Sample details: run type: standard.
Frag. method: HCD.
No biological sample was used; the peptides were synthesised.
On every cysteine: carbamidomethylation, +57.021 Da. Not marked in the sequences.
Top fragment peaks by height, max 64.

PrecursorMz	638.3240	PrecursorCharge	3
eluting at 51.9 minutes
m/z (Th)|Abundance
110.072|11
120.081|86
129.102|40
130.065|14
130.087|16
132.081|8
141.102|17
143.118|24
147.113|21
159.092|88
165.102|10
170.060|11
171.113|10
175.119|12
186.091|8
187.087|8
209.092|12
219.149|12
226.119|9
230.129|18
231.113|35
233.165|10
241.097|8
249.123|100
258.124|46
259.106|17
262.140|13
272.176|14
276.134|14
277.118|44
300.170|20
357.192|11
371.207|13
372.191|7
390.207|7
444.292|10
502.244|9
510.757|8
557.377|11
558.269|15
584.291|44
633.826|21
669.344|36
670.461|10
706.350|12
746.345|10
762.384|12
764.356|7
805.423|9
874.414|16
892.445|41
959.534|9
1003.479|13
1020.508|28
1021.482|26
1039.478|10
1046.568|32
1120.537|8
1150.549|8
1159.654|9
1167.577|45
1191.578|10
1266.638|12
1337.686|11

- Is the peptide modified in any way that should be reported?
  Nope.

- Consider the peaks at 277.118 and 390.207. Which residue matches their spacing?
  Here the gap is 113.089, a match for leucine or isoleucine (L/I) with its residue mass of 113.084.

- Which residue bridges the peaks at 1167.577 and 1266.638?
  The gap amounts to 99.061; the matching residue is valine (V) at residue mass 99.068.

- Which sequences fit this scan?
  EFLWAVFQSVRNSSDK
Est. probability: 0.99

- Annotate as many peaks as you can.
  y1 147.113; y2 262.140; y6 706.350; y7 805.423; y8 892.445; y9 1020.508; y9^2+ 510.757; y10 1167.577; y10^2+ 584.291; y11 1266.638; y11^2+ 633.826; y12 1337.686; y12^2+ 669.344; y13^2+ 762.384; b2 277.118; b3 390.207; y1-H2O 129.102; y1-NH3 130.087; y9-NH3 1003.479; y9-NH3^2+ 502.244; y10-NH3 1150.549; b2-H2O 259.106; b3-H2O 372.191; b4-H2O 558.269; a2 249.123; internal AV-CO 143.118; internal AV 171.113; internal WA-CO 230.129; internal WA 258.124; internal LW-CO 272.176; internal FQ 276.134; internal LW 300.170; internal WAV 357.192; internal LWA 371.207; immonium F 120.081; immonium W 159.092
Likely co-fragmented peptide: NKFIDHISCELLAVVR, charge 3, m/z 638.68; its peaks: y1 175.119; y4 444.292; y5 557.377; y6 670.461; y8 959.534; y9 1046.568; y10 1159.654